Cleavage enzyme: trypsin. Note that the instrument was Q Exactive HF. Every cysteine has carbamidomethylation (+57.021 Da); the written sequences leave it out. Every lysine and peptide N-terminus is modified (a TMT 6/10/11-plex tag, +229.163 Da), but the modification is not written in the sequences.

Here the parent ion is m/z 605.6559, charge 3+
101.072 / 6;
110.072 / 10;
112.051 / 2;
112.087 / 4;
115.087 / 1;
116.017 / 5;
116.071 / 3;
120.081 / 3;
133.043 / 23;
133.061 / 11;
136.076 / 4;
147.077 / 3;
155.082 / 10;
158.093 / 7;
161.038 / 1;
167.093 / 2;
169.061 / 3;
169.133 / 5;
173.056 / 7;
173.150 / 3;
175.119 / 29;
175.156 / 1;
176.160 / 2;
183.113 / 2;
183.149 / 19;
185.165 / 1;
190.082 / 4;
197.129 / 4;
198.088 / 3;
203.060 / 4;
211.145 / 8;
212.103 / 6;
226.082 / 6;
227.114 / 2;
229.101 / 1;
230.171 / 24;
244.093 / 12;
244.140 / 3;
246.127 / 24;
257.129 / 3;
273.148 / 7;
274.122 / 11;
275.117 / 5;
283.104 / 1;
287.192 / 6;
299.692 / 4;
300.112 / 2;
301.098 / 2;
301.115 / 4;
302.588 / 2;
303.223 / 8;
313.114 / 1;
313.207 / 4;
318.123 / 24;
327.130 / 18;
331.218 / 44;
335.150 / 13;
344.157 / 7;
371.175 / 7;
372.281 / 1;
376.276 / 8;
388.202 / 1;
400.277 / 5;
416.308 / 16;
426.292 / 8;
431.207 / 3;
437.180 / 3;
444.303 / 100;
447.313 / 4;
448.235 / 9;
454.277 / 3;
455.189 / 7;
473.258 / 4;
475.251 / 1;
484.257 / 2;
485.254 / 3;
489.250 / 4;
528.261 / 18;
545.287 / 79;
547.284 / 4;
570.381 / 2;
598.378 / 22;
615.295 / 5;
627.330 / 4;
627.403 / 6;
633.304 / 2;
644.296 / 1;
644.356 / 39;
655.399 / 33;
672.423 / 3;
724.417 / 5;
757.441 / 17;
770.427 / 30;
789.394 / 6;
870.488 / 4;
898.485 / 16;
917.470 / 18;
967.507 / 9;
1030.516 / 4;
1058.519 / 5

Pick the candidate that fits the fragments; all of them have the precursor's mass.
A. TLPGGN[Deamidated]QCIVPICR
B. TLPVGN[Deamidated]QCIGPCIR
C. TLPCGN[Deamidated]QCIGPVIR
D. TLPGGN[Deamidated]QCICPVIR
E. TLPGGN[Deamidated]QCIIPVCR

A, which is TLPGGN[Deamidated]QCIVPICR. Matches among the b and y ions: 15 for A, 6 for B, 3 for C, 11 for D and 12 for E.

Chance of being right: 98%
Fragment assignments: Q immonium at 101.072 | R-NH3 immonium at 112.087 | C(cam) immonium at 133.043 | int(PG) at 155.082 | y1-NH3 at 158.093 | int(VP-CO) at 169.133 | int(GN[Deamidated]) at 173.056 | y1 at 175.119 | int(LP-CO) at 183.149 | int(VP) at 197.129 | int(LP) at 211.145 | int(PGG) at 212.103 | tag ion at 230.171 | int(N[Deamidated]Q) at 244.093 | int(CI-CO) at 246.127 | y4^2+ at 273.148 | int(CI) at 274.122 | int(GN[Deamidated]Q) at 301.115 | a1 at 303.223 | y2-NH3 at 318.123 | int(PGGN[Deamidated]) at 327.130 | b1 at 331.218 | y2 at 335.150 | int(PIC) at 371.175 | a2 at 416.308 | b2-H2O at 426.292 | y3-NH3 at 431.207 | b2 at 444.303 | y3 at 448.235 | int(PGGN[Deamidated]Q) at 455.189 | y4-NH3 at 528.261 | y4 at 545.287 | a4 at 570.381 | b4 at 598.378 | y5-NH3 at 627.330 | a5 at 627.403 | y5 at 644.356 | b5 at 655.399 | y6 at 757.441 | b6 at 770.427 | a7 at 870.488 | b7 at 898.485 | y7 at 917.470 | a8 at 1030.516 | b8 at 1058.519